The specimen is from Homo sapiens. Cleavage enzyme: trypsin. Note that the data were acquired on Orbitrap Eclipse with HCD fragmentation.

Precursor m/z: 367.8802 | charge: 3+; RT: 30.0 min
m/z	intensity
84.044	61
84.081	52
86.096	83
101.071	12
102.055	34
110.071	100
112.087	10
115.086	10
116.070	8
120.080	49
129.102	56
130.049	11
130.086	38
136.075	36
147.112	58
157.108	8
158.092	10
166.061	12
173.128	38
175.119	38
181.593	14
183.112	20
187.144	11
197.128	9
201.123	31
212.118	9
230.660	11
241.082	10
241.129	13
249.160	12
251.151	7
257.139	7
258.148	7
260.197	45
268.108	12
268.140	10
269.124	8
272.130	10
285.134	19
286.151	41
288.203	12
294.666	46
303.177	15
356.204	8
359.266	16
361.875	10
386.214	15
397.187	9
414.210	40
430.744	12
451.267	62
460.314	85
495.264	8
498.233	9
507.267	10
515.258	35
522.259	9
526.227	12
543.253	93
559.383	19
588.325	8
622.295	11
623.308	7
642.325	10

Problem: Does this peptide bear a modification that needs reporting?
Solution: No, there is none to report.

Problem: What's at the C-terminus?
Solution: K = lysine.

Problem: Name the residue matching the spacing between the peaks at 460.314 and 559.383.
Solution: Gap 99.069: valine (V), residue mass 99.068.

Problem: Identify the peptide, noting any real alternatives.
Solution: REQEVTVLK [0.99]

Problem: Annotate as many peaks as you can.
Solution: 147.11 is y1 | 260.20 is y2 | 359.27 is y3 | 460.31 is y4 | 230.66 is y4(2+) | 559.38 is y5 | 286.15 is b2 | 414.21 is b3 | 543.25 is b4 | 272.13 is b4(2+) | 642.33 is b5 | 129.10 is y1-H2O | 130.09 is y1-NH3 | 268.14 is b2-H2O | 269.12 is b2-NH3 | 397.19 is b3-NH3 | 526.23 is b4-NH3 | 386.21 is a3 | 515.26 is a4 | 361.88 is precursor-H2O(3+) | 84.04 is immonium E-H2O | 84.08 is immonium K-NH3 | 86.10 is immonium L/I | 101.07 is immonium Q | 102.06 is immonium E | 112.09 is immonium R-NH3